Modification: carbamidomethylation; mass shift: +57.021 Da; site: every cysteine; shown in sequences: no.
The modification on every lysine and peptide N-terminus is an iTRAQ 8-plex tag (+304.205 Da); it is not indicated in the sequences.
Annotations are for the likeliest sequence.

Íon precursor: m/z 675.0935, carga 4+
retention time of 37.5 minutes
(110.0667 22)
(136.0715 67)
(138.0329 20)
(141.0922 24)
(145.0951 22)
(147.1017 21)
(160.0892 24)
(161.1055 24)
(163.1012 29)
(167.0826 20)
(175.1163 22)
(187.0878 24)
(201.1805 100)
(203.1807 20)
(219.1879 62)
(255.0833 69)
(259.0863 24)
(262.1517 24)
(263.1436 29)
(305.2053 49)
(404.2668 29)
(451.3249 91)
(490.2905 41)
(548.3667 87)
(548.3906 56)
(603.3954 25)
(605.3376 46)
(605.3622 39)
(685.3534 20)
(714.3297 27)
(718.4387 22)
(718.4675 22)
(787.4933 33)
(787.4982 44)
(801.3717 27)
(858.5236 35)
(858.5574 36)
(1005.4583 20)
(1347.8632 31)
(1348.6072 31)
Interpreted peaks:
175.1163,y1+
262.1517,y2+
605.3622,b3+
718.4387,b4+
Interpretation: VSNLLYVDQPTGTGFSYSSDSR, toss-up, 60%
Precursor neutral mass: 2696.345 Da

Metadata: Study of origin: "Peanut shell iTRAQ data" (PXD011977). In terms of species, the sample is from Arachis hypogaea. Conditions of this sample: run type: fraction series; material: shell; extract: high-pH reversed-phase peptide fraction; itraq channels: mixed treatment conditions. The digest was prepared with trypsin. What were the spectra measured on? TripleTOF 5600.